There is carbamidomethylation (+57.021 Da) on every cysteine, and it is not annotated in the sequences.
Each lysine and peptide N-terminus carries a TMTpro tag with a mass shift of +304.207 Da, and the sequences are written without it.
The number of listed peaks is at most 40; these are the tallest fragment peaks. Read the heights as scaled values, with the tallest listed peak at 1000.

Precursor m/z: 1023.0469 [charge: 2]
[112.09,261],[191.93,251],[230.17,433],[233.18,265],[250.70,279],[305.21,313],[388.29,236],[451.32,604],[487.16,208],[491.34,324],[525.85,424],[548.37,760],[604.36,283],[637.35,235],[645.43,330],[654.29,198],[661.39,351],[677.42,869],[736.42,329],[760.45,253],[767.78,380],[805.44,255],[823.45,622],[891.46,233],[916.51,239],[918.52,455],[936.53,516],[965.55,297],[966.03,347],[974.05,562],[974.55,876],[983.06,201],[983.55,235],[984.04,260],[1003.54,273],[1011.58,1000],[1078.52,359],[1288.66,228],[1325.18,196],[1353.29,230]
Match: SSASVSLPPGT(ph)PEK (high, 99%)
Calculated mass: 2044.0739 Da
Share of listed intensity explained: 36%
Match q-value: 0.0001
Source protein: Rootletin (Crocc, Q8CJ40)
Position in protein: 1996-2009
Organism: Mus musculus
Residues whose order the peaks leave open: S1-S4, P8-T11, P12-E13
Annotation: whole tag = 305.21, y1+ = 451.32, b4+ = 637.35, y3+ = 677.42, b5+ = 736.42, y4-H3PO4+ = 760.45, b6-H2O+ = 805.44, b6+ = 823.45, b7-H2O+ = 918.52, b7+ = 936.53, y7-H3PO4+ = 1011.58

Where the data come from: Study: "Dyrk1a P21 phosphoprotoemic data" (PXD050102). Taxonomy: Mus musculus. Digestion protease: trypsin. The instrument in this experiment was Orbitrap Fusion; ions were fragmented by HCD.